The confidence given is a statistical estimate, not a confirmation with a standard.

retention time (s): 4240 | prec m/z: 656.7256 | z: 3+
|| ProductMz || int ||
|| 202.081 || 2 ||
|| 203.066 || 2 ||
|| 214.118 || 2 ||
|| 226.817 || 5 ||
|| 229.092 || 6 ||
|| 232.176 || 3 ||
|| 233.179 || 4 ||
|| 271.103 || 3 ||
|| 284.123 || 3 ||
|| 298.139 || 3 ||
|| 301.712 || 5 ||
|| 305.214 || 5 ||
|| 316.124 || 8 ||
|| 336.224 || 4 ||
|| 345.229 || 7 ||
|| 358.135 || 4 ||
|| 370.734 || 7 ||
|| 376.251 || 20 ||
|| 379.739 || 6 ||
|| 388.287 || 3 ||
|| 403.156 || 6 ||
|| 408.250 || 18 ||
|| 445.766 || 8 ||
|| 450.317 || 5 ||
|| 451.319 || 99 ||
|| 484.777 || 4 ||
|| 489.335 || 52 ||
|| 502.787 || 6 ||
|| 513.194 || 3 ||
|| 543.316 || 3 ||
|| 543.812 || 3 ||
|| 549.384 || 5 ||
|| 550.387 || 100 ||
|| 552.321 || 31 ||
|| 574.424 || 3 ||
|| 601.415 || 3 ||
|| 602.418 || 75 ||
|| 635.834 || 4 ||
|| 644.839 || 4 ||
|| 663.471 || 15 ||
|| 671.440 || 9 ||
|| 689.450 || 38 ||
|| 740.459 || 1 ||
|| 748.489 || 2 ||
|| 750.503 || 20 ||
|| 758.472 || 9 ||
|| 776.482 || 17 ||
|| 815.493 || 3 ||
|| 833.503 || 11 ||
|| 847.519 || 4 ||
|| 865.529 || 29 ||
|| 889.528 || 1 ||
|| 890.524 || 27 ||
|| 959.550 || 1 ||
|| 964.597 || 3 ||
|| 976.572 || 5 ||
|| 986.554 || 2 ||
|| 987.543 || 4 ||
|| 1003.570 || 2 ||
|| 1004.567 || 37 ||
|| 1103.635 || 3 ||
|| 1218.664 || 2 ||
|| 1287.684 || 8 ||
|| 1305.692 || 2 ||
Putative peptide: (+304.21)-AIISSGGNVDSLVK(+304.21)
Probability: 99%
PTMs: a TMTpro tag on the N-terminus and a TMTpro tag on K14; Elemental formula: C74[13C]14H152N18[15N]4O27; Monoisotopic mass: 1967.1548 Da; Cleavages seen: 13 of 13; Observed mass: 1967.155 Da
Fragment ions:
202.081 SGG internal
203.066 DS internal
214.118 NV internal
229.092 GGN internal
305.214 whole tag
316.124 SGGN internal
376.251 b(1)
451.319 y(1)
489.335 b(2)
550.387 y(2)
574.424 a(3)
602.418 b(3)
663.471 y(3)
671.440 b(4)-H2O
689.450 b(4)
748.489 a(5)
750.503 y(4)
758.472 b(5)-H2O
776.482 b(5)
815.493 b(6)-H2O
833.503 b(6)
847.519 y(5)-H2O
865.529 y(5)
890.524 b(7)
964.597 y(6)
976.572 a(8)
986.554 b(8)-H2O
987.543 b(8)-NH3
1004.567 b(8)
1103.635 b(9)
1218.664 b(10)
1287.684 b(11)-H2O
1305.692 b(11)

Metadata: Protease: trypsin. Instrument of acquisition: Orbitrap Fusion Lumos.